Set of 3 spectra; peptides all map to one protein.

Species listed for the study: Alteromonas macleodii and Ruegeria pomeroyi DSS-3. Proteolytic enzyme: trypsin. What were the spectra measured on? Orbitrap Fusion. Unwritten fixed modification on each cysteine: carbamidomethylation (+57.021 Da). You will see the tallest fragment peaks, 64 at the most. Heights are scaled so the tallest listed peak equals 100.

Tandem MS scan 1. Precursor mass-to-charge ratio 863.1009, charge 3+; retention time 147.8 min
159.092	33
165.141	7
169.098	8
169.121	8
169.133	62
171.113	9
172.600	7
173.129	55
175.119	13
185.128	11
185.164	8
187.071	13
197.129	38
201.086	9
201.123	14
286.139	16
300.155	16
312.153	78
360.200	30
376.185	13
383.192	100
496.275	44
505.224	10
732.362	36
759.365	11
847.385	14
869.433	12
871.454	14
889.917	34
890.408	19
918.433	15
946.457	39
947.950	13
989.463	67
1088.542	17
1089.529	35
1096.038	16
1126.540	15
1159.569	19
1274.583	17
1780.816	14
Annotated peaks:
a2+	173.129
y1+	175.119
b2+	201.123
int(VDA)	286.139
int(DAI)	300.155
int(PVD)	312.153
y3+	360.200
int(IFD)	376.185
int(PVDA)	383.192
int(PVDAI)	496.275
y6+	732.362
y7+	847.385
y16++	889.917
y8+	918.433
y17++	946.457
y9+	989.463
y10+	1088.542
y20++	1096.038
y11+	1159.569
y12+	1274.583
Suggested sequence: SLPVDAIIFDLEDAVAADEKDNAR 99%

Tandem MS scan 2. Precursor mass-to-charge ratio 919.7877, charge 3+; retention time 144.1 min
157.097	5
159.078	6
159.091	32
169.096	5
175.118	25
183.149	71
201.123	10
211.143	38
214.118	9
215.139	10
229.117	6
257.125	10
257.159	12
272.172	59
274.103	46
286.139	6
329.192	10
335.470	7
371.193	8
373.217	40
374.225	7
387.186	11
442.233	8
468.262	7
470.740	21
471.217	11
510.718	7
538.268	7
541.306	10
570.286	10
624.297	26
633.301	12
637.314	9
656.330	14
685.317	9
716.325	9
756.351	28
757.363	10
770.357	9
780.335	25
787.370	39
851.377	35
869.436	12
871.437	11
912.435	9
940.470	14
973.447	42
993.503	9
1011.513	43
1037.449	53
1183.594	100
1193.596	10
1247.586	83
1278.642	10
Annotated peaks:
b2+	157.097
int(TG)	159.078
imm(W)	159.091
y1+	175.118
int(LP-CO)	183.149
int(DL-CO)	201.123
int(LP)	211.143
b3+	214.118
int(IT)	215.139
int(DL)	229.117
int(GGAA)	257.125
y2+	272.172
int(TGD)	274.103
int(ADV)	286.139
int(DALA)	371.193
y3+	373.217
int(ITGD)	387.186
int(PIWA)	468.262
b6+	471.217
y8-NH3++	510.718
b7+	570.286
y10++	624.297
y5+	633.301
b8+	685.317
b9+	756.351
y6+	780.335
y7-CH4SO+	787.370
y7+	851.377
b10+	869.436
b11+	940.470
y8-CH4SO+	973.447
b12-H2O+	993.503
b12+	1011.513
y8+	1037.449
y10-CH4SO+	1183.594
y10+	1247.586
Suggested sequence: VGGAADVDALAAITGDLPIWAM[+15.9949]METPR 90%; else VGGAADVDALAAITGDLPIWAMM[+15.9949]ETPR 5%

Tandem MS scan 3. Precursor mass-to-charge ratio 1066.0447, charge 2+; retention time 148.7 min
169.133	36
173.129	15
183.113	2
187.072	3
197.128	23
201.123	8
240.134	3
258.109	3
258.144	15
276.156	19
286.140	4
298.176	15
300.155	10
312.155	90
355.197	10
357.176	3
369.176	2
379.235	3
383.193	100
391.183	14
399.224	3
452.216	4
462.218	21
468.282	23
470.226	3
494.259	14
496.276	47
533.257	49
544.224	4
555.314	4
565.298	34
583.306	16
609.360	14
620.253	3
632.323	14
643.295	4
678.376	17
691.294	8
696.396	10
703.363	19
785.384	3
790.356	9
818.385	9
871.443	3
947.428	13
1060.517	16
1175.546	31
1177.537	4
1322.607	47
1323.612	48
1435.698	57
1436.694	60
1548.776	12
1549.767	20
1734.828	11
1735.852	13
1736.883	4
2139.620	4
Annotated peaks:
int(PV-CO)	169.133
a2+	173.129
b2-H2O+	183.113
int(DA)	187.072
int(PV)	197.128
b2+	201.123
int(AAD)	258.109
y2-H2O+	258.144
y2+	276.156
int(VDA)	286.140
b3+	298.176
int(DAI)	300.155
int(PVD)	312.155
int(DAVA)	357.176
b4-H2O+	379.235
int(PVDA)	383.193
y3+	391.183
int(VDAI)	399.224
y4+	462.218
b5-H2O+	494.259
int(PVDAI)	496.276
y5+	533.257
a6+	555.314
b6-H2O+	565.298
b6+	583.306
int(PVDAII)	609.360
y6+	632.323
b7-H2O+	678.376
b7+	696.396
y7+	703.363
y8+	818.385
y9+	947.428
y10+	1060.517
y11+	1175.546
y12+	1322.607
y12+ 13C	1323.612
y13+	1435.698
y13+ 13C	1436.694
y14+	1548.776
y14+ 13C	1549.767
y16+	1734.828
Suggested sequence: SLPVDAIIFDLEDAVAADEK 99%

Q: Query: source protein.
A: Citrate lyase, beta subunit (citE, Q5LXD8, Ruegeria pomeroyi).

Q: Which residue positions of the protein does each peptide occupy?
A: SLPVDAIIFDLEDAVAADEK (27-46), SLPVDAIIFDLEDAVAADEKDNAR (27-50), VGGAADVDALAAITGDLPIWAMMETPR (99-125).

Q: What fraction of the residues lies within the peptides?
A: 51 of 285 residues, which is 18%.